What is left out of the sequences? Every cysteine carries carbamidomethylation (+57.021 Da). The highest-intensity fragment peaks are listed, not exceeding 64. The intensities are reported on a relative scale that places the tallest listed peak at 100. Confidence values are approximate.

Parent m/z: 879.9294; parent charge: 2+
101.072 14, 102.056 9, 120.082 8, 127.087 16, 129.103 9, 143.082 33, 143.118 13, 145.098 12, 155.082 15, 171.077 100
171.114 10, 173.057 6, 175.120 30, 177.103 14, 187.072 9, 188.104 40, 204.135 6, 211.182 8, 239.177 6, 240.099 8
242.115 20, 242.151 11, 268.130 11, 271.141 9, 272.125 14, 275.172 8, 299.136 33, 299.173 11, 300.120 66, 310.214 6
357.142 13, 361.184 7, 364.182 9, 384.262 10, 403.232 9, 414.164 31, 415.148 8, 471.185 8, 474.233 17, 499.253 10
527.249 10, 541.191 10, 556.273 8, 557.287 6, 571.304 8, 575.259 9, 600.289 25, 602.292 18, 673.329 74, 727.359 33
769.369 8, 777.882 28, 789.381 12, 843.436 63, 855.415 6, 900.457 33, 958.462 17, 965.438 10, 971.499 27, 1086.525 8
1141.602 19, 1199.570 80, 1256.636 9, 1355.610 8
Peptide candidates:
1. GFP[Oxidation]GQDGLAGP[Oxidation]KGAP[Oxidation]GER [medium, 70%]
Measured neutral mass: 1757.844 Da
Peak annotations: int. P[Oxidation]GE 300.120 | y8 843.436 | y9 900.457 | int. P[Oxidation]GQ 299.136 | int. P[Oxidation]GQD 414.164 | y1 175.120 | y16²⁺ 777.882 | y10 971.499 | int. AGP[Oxidation] 242.115 | y12 1141.602 | y6 602.292 | y4 474.233 | a2 177.103 | immonium Q 101.072 | int. GLA 242.151 | int. GP[Oxidation]K 299.173 | y13 1256.636 | immonium E 102.056 | immonium F 120.082 | y12²⁺ 571.304 | y16-NH3²⁺ 769.369 | int. P[Oxidation]GQDG 471.185 | y3 361.184

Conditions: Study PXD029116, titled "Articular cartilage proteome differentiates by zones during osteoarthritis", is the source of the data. Species: Homo sapiens. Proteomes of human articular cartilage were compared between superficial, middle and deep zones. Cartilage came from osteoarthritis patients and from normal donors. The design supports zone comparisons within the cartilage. Sample details: material: articular cartilage; extract: superficial zone. The sample was digested using trypsin. The measurements were made on Q Exactive.